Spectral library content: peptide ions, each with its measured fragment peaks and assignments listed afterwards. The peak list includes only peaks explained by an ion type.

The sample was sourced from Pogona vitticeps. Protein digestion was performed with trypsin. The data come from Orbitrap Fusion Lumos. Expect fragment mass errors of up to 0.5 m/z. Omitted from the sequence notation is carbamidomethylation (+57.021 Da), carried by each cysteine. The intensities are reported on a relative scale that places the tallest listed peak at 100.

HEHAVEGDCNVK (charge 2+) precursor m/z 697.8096
239.14 10 "a2+", 246.30 4 "y2+", 249.07 10 "b2-H2O+", 267.14 40 "b2+", 386.21 19 "b3-H2O+", 404.09 6 "b3+", 447.16 5 "a4+", 475.25 10 "b4+",
518.16 12 "b9++", 520.33 15 "y4+", 546.30 6 "a5+", 564.97 39 "y10++", 574.30 12 "b5+", 575.44 31 "b10++", 624.94 14 "b11++", 629.44 16 "y11++",
689.13 26 "precursor-H2O++", 692.29 20 "y6+", 703.39 10 "b6+", 803.38 5 "y7-H2O+", 821.39 23 "y7+", 875.38 14 "b8+", 920.42 38 "y8+", 974.51 4 "y9-NH3+",
991.48 47 "y9+", 1035.44 8 "b9+", 1110.62 8 "y10-H2O+", 1128.52 100 "y10+", 1149.48 21 "b10+", 1220.51 5 "a11+", 1239.62 4 "y11-H2O+", 1248.51 12 "b11+",
1257.51 13 "y11+"
Match probability: 0.99

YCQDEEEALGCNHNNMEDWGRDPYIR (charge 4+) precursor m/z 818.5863
324.19 25 "b2+", 531.84 29 "y8++", 548.42 58 "y4+", 712.25 36 "y17+++", 719.40 20 "y11++", 749.79 29 "y18+++", 802.51 30 "y6-NH3+", 833.59 28 "y13++",
902.34 49 "y14++ or y22+++", 983.25 53 "b16++", 1025.35 21 "b8+", 1062.52 16 "y8+", 1067.69 100 "y17++", 1159.73 31 "y19++"
Match probability: 0.99

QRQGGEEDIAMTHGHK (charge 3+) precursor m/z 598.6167
341.28 8 "y3+", 355.86 7 "y6++", 391.33 16 "y7++", 447.82 13 "y8++", 450.74 43 "b8++", 478.32 13 "y4+", 507.44 10 "b9++", 534.01 9 "b10-H2O++",
542.96 12 "b10++", 570.00 10 "y10++", 579.40 28 "y5+", 639.30 11 "b6-NH3+", 656.34 13 "b6+", 710.43 41 "y6+", 755.66 16 "y14++ or b14++", 763.51 11 "y7-H2O+",
768.33 7 "b7-NH3+", 781.43 71 "y7+", 785.42 10 "b7+", 824.52 20 "b15++ or y15-H2O++", 882.37 6 "b8-H2O+", 883.39 25 "b8-NH3+", 894.49 11 "y8+", 900.42 100 "b8+",
996.51 6 "b9-NH3+", 1009.49 10 "y9+", 1013.52 15 "b9+", 1067.58 6 "b10-NH3+", 1084.55 18 "b10+", 1316.59 6 "b12+"
Match probability: 0.99

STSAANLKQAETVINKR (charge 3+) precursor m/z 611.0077
258.25 16 "b3-H2O+", 329.31 11 "b4-H2O+", 417.45 12 "y3+", 519.70 15 "y14+++", 530.50 36 "y4+", 582.21 25 "y16+++", 585.09 14 "y10-H2O++", 601.75 14 "b12++",
605.37 50 "precursor-H2O+++", 629.52 25 "y5+", 650.69 21 "y11++", 699.19 19 "b14-H2O++ or y12-NH3++", 707.68 45 "y12++", 730.55 37 "y6+", 742.98 38 "y13++", 778.72 66 "y14++",
822.03 100 "y15++", 859.58 28 "y7+", 872.69 15 "y16++", 930.57 32 "y8+", 1040.60 10 "y9-H2O+", 1058.62 39 "y9+", 1186.67 16 "y10+"
Match probability: 0.99